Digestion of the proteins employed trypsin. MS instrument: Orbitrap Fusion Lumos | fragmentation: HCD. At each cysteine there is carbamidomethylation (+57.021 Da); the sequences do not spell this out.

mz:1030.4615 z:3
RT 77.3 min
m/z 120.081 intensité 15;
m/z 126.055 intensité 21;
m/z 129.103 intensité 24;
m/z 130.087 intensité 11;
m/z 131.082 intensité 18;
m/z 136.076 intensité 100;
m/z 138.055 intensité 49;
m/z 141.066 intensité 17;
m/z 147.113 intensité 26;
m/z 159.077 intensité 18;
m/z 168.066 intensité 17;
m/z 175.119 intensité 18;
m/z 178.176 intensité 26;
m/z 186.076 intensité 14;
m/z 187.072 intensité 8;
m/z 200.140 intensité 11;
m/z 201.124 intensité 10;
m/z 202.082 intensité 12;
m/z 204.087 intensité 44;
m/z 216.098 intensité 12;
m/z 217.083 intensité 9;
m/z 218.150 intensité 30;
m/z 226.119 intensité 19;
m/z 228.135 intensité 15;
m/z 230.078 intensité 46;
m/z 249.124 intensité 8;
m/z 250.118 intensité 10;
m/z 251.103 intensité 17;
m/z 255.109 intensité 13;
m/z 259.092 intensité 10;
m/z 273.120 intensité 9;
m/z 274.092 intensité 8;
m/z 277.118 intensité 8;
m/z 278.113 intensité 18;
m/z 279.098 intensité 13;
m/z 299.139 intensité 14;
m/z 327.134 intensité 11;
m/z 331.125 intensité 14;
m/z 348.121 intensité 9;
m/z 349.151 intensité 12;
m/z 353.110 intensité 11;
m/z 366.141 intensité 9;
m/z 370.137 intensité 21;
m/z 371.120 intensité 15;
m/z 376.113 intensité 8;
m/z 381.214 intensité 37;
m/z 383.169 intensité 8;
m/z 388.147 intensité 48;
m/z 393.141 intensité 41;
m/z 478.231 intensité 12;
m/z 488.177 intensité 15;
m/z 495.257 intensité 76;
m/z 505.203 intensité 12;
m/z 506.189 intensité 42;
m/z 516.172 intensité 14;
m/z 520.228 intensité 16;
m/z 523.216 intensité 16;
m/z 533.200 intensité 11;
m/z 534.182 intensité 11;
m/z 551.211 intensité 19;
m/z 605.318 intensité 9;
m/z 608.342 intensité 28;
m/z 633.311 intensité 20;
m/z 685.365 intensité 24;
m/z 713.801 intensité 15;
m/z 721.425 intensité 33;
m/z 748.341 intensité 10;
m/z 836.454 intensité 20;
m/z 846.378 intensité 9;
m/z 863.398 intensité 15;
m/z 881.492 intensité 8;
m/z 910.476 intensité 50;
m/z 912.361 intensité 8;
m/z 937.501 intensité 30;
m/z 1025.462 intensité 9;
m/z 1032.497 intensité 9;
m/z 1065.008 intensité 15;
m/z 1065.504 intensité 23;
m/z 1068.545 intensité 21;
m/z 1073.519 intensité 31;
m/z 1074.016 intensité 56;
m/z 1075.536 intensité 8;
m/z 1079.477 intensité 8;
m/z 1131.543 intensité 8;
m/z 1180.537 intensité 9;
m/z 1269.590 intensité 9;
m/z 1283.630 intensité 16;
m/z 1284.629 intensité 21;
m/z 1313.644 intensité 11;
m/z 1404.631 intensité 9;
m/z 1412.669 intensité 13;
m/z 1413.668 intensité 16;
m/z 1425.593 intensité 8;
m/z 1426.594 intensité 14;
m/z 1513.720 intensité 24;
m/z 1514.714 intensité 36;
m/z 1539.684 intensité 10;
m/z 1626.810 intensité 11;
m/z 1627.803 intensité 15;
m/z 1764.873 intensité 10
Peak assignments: 129.10 y1-H2O+ | 130.09 y1-NH3+ | 131.08 a2+ | 136.08 immonium Y | 141.07 b2-H2O+ | 147.11 y1+ | 159.08 b2+ | 200.14 y2-H2O+ | 201.12 y2-NH3+ | 202.08 int(ND-CO) | 216.10 int(TN) | 217.08 int(ES) | 218.15 y2+ | 228.14 int(IN) | 230.08 int(ND) | 250.12 int(YN-CO) | 251.10 int(DY-CO) | 255.11 b3-H2O+ | 273.12 b3+ | 278.11 int(YN) | 279.10 int(DY) | 299.14 int(YY-CO) | 327.13 int(YY) | 331.13 int(TND) | 348.12 int(MTD) | 349.15 int(NYA) | 370.14 b4-H2O+ | 371.12 b4-NH3+ | 381.21 y3+ | 383.17 int(PNGN) | 388.15 b4+ | 393.14 int(NDY) | 478.23 y4-NH3+ | 495.26 y4+ | 520.23 int(PNGNH) | 523.22 a5+ | 533.20 b5-H2O+ | 534.18 b5-NH3+ | 551.21 b5+ | 608.34 y5+ | 633.31 y11-H2O++ | 721.43 y6+ | 836.45 y7+ | 937.50 y8+ | 1065.01 y19-NH3++ | 1065.50 y19-NH3++ iso1 | 1068.55 y9+ | 1073.52 y19++ | 1074.02 y19++ iso1 | 1269.59 y22++ | 1283.63 y11+ | 1284.63 y11+ iso1 | 1412.67 y12+ | 1413.67 y12+ iso1 | 1513.72 y13+ | 1514.71 y13+ iso1 | 1626.81 y14+ | 1627.80 y14+ iso1
Candidates, best first:
1. GTNDYYNDPNGNHLTESQMTDLINYAK at M+1, 0.70
2. GTNDYYNDPN[+0.9840]GNHLTESQMTDLINYAK, 0.10
Observed mass: 3088.363 Da (M+1 peak)